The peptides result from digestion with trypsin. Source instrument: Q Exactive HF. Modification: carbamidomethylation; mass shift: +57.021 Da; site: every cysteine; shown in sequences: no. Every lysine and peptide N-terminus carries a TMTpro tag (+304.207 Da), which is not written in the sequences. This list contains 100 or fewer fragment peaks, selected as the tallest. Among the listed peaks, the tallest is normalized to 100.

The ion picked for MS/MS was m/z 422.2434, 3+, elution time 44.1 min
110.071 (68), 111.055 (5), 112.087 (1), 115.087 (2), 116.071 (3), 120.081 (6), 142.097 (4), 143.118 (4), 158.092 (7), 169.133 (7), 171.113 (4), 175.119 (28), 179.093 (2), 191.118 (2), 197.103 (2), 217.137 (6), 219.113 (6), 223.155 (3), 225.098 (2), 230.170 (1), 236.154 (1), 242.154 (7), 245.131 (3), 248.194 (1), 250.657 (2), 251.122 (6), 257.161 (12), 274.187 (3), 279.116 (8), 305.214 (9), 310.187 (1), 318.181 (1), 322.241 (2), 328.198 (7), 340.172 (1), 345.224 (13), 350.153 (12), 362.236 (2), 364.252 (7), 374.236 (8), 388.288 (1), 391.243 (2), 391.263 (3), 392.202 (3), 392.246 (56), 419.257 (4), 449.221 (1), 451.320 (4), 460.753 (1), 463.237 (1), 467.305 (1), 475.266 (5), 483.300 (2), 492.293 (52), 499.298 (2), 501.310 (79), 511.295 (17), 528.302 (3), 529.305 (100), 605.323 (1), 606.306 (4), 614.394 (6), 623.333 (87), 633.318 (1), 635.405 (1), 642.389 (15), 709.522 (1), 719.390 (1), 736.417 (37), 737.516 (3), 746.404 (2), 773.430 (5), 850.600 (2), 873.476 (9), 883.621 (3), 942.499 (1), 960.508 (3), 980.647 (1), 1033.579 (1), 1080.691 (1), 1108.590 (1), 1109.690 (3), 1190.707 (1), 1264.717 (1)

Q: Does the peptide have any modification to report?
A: None to report.

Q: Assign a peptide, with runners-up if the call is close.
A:
- SHLMFAVR (prob. 99%)

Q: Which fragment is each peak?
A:
- y1, 175.119
- y2, 274.187
- y3, 345.224
- y4, 492.293
- y5, 623.333
- y6, 736.417
- y7, 873.476
- b1, 392.246
- b2, 529.305
- b3, 642.389
- b4, 773.430
- b5(2+), 460.753
- y1-NH3, 158.092
- y2-NH3, 257.161
- y3-NH3, 328.198
- y4-NH3, 475.266
- y5-NH3, 606.306
- y6-NH3, 719.390
- b2-H2O, 511.295
- a1, 364.252
- a2, 501.310
- a3, 614.394
- parent, 1264.717
- internal AV-CO, 143.118
- internal AV, 171.113
- internal FA-CO, 191.118
- internal LM-CO, 217.137
- internal FA, 219.113
- internal LM, 245.131
- internal MF-CO, 251.122
- internal MF, 279.116
- internal FAV, 318.181
- internal MFA, 350.153
- internal LMF, 392.202
- internal MFAV, 449.221
- internal LMFA, 463.237
- imm(H), 110.071
- imm(R-NH3), 112.087
- imm(F), 120.081
- tag ion, 305.214

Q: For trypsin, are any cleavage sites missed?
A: No, none.

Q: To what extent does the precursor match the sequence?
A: The error is +0.1 ppm relative to the theoretical m/z of 422.2434.